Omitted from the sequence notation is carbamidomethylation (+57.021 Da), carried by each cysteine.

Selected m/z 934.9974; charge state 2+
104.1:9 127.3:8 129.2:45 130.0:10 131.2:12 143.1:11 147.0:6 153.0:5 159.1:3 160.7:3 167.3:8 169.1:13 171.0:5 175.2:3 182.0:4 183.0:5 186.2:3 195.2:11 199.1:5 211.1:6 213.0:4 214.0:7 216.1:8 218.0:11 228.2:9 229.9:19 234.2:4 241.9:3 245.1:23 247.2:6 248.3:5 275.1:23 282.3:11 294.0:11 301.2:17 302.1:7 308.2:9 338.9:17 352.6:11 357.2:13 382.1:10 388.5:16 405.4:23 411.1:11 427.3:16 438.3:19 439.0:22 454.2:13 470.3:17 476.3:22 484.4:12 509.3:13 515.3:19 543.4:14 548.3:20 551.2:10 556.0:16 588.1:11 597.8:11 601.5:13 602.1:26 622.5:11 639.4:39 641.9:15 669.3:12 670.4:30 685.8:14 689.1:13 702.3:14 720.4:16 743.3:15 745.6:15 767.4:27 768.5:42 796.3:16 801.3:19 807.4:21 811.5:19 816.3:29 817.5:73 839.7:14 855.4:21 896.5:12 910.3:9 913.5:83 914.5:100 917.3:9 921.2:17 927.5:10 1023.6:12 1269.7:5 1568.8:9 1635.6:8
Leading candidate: AAASGNENIQPPPLAYKK - almost certain, 99%
Modifications: none | Elemental formula: C83H133N23O26 | Theoretical neutral mass: 1867.9792 Da | Error: +0.6 ppm | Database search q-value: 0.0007 | Measured neutral mass: 1867.980 Da
Matched peaks: {"147.0": "y1 +K", "275.1": "y2 +K", "438.3": "y3 +Y", "509.3": "y4 +A", "622.5": "y5 +L", "913.5": "y8 +PPP", "1568.8": "y14", "143.1": "b2 +AA", "214.0": "b3 +A", "301.2": "b4 +S", "896.5": "y8-NH3", "1023.6": "y9-H2O", "454.2": "b6-H2O", "186.2": "a3", "129.2": "y1-H2O or y2-H2O++"}

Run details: Digestion of the proteins employed trypsin. Instrument: Orbitrap Fusion Lumos. Fragment m/z values are accurate only to about 0.5.